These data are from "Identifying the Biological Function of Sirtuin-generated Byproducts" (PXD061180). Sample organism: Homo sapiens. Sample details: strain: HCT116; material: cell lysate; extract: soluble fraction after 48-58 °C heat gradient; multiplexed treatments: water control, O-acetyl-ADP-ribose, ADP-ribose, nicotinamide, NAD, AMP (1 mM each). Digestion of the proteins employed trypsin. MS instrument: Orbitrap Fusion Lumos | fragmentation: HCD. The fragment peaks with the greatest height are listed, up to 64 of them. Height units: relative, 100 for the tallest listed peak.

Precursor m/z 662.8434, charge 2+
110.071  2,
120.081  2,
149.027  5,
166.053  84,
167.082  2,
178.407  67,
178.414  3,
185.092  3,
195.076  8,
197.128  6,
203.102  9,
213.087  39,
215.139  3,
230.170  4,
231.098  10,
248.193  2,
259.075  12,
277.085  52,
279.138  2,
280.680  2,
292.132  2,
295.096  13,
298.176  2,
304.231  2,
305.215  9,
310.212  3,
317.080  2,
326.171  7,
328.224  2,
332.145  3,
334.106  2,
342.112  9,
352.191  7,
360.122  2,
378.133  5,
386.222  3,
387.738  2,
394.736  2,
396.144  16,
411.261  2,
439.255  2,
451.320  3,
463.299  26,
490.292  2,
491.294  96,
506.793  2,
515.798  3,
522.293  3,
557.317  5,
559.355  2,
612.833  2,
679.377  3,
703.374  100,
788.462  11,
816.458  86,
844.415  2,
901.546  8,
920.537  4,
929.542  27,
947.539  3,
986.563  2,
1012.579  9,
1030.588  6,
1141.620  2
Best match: (+304.21)-WPDLLTEM(+15.99) (confidence 0.99)
PTMs: a TMTpro tag on the N-terminus and oxidation on M8
Precursor error: +1.3 ppm
Bond coverage: 6 of 7
Protein: Exportin-2 (CSE1L, P55060)
Measured neutral mass: 1323.672 Da
Identified fragments: y1 at 166.053, internal PD-CO at 185.092, internal LT-H2O at 197.128, internal PD at 213.087, internal LT at 215.139, y2-CH4SO at 231.098, y2-H2O at 277.085, y2 at 295.096, intact tag at 305.215, internal LLT-H2O at 310.212, internal PDL at 326.171, internal LLT at 328.224, y3-CH4SO at 332.145, y3-H2O at 378.133, y3 at 396.144, internal PDLL at 439.255, a1 at 463.299, b1 at 491.294, b3 at 703.374, a4 at 788.462, b4 at 816.458, a5 at 901.546, b5 at 929.542, b6-H2O at 1012.579, b6 at 1030.588, b7-H2O at 1141.620